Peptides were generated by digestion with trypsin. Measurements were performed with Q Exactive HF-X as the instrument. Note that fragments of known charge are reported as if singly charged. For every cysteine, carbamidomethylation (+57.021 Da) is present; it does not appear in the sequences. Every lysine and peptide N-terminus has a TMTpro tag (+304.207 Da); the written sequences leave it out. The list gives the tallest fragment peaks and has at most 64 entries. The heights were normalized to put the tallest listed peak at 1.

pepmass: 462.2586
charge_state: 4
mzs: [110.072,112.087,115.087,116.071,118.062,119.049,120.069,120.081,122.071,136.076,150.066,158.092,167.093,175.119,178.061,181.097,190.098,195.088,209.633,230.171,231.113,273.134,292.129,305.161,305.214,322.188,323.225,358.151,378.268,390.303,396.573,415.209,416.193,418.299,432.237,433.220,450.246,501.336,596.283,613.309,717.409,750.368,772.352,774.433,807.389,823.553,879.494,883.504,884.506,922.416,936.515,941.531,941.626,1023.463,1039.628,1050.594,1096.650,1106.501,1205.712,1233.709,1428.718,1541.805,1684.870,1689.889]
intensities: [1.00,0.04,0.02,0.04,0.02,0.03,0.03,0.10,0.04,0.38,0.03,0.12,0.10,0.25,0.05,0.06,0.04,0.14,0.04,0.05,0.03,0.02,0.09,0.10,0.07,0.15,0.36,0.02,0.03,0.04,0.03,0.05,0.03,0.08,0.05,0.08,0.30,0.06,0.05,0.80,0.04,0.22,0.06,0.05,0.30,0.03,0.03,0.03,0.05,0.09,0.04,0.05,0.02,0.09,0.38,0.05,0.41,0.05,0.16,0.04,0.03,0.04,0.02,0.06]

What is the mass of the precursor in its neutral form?
It comes to 1845.005 Da, via (m/z − 1.00728) × 4.

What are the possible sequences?
IARLTTGSEYQFR
Est. probability: 0.99
Other candidates: none found

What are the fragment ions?
y4 at 613.309 | imm Y at 136.076 | b3^2 at 323.225 | y3 at 450.246 | y1 at 175.119 | a9 at 1205.712 | y2 at 322.188 | y1-NH3 at 158.092 | imm F at 120.081 | y2-NH3 at 305.161 | b1 at 418.299 | y3-NH3 at 433.220 | whole tag at 305.214 | y4-NH3 at 596.283 | y3-H2O at 432.237 | b9 at 1233.709 | imm R-NH3 at 112.087 | a1 at 390.303 | y12 at 1428.718

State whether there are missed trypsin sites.
The sequence shows 1: after R3.

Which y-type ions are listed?
y1, y2, y3, y4 and y12.

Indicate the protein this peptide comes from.
Titin (TTN, A0A9F5I8Y1), residues 24841 to 24853.